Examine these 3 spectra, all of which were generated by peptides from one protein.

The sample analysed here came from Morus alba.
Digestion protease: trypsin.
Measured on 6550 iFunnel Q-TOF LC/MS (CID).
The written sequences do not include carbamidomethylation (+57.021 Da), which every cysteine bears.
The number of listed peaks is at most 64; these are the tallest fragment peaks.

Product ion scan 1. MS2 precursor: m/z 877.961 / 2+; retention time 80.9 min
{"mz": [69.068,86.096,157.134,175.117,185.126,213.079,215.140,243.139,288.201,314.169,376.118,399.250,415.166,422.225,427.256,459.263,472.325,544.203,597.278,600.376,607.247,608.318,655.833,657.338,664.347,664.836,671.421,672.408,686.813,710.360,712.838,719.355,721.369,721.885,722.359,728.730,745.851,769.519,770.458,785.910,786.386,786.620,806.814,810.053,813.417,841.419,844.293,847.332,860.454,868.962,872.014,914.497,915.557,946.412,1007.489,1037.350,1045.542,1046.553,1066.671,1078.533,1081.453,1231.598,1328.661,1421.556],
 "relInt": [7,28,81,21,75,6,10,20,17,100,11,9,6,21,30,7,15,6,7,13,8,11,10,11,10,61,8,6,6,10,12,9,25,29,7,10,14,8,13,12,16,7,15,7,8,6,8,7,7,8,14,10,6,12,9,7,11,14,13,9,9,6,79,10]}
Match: AIELPDAMENAGAALIR (99%)
Peak identities:
86.096 → L/I immonium
157.134 → a2
175.117 → y1
185.126 → b2
288.201 → y2
314.169 → b3
427.256 → b4
472.325 → y4
544.203 → internal PDAME
600.376 → y6
655.833 → y13-H2O²⁺
664.836 → y13²⁺
671.421 → y7
710.360 → b7
721.369 → y14²⁺
785.910 → y15²⁺
813.417 → a8
841.419 → b8
868.962 → p-H2O²⁺
914.497 → y9
1045.542 → y10
1046.553 → y10 13C
1231.598 → y12
1328.661 → y13

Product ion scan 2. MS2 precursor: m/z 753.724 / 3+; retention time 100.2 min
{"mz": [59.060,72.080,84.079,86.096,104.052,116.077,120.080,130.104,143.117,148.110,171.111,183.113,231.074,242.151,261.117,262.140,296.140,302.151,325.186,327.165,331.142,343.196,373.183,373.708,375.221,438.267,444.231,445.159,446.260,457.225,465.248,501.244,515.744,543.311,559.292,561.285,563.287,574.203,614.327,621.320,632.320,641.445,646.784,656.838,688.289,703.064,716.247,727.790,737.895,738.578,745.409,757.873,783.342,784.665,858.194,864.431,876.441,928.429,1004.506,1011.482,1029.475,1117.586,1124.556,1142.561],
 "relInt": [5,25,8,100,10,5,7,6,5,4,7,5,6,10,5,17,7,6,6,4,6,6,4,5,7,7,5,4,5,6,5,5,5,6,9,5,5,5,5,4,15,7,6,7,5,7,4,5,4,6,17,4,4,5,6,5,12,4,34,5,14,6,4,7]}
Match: AVATISAGNDELIGAMIADAIDK (99%)
Peak identities:
72.080 → V immonium
84.079 → K-NH3 immonium
86.096 → L/I immonium
104.052 → M immonium
143.117 → a2
171.111 → b2
242.151 → b3
262.140 → y2
325.186 → b4-H2O
343.196 → b4
375.221 → y3
438.267 → b5-H2O
446.260 → y4
465.248 → y9-H2O²⁺
543.311 → b6
559.292 → y11²⁺
561.285 → y5
632.320 → y6
745.409 → y7
876.441 → y8
1004.506 → y10
1011.482 → b11-H2O
1029.475 → b11
1117.586 → y11
1124.556 → b12-H2O
1142.561 → b12

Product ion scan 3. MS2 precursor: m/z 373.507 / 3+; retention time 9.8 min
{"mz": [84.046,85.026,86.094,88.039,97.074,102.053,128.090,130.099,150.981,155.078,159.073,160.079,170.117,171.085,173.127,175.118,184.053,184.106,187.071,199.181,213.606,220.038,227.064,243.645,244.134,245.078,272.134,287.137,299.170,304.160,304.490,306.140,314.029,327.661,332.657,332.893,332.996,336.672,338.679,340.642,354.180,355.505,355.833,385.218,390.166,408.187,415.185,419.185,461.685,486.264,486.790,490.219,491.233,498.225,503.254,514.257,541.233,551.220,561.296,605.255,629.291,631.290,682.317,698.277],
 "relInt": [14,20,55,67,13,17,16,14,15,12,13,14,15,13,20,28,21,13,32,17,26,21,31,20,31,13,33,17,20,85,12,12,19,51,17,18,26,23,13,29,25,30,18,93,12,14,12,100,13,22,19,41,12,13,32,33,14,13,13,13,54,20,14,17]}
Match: DRLEDADER (99%)
Peak identities:
86.094 → L/I immonium
88.039 → a1
175.118 → y1
184.106 → b3-H2O²⁺
187.071 → internal DA
227.064 → internal ED-H2O
245.078 → internal ED
272.134 → b2
287.137 → y2-NH3
304.160 → y2
306.140 → b5-H2O²⁺
385.218 → b3
408.187 → b7²⁺
415.185 → y7-H2O²⁺
419.185 → y3
486.264 → a4
490.219 → y4
514.257 → b4
605.255 → y5
629.291 → b5
682.317 → b6-H2O

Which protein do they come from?
RuBisCO large subunit-binding protein subunit alpha (L484_007494, W9SAI5, Morus notabilis).

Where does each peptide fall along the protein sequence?
AIELPDAMENAGAALIR (102-118), AVATISAGNDELIGAMIADAIDK (189-211), DRLEDADER (474-482).

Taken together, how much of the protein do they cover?
The peptides cover 49 of the 585 residues, i.e. 8%.